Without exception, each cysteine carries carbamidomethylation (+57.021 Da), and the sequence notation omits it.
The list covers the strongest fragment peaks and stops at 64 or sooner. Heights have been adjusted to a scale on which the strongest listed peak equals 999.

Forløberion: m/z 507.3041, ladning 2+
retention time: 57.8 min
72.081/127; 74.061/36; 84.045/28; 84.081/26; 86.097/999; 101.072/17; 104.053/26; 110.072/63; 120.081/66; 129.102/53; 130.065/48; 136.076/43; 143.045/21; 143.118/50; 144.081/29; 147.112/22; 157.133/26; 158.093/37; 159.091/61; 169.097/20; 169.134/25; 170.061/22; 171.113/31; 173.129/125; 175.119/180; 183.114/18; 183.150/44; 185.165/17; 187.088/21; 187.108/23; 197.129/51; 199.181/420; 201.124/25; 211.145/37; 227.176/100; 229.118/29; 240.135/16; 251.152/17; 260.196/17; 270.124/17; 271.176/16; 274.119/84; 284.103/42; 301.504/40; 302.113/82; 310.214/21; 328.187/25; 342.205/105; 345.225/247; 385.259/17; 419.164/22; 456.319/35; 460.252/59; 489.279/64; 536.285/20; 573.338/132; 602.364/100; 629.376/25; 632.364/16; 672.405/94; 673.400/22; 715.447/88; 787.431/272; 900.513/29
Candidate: LLDVLDGLR
Match probability: 99%
Lower-ranked matches: none found
Bond coverage: 7 of 8
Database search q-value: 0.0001
Precursor neutral mass: 1012.594 Da
Order not fixed by the main ion series: G7-L8
Assignments: 175.119 = y1 | 345.225 = y3 | 460.252 = y4 | 573.338 = y5 | 672.405 = y6 | 787.431 = y7 | 900.513 = y8 | 227.176 = b2 | 342.205 = b3 | 158.093 = y1-NH3 | 271.176 = y2-NH3 | 199.181 = a2 | 143.118 = int(GL-CO) | 171.113 = int(GL) | 201.124 = int(LD-CO) | 229.118 = int(LD) | 328.187 = int(LDV) | 72.081 = Imm-V | 86.097 = Imm-L/I

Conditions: The sample analysed here came from Streptomyces peucetius subsp. caesius. Protease: trypsin. Instrument: Q Exactive HF, HCD.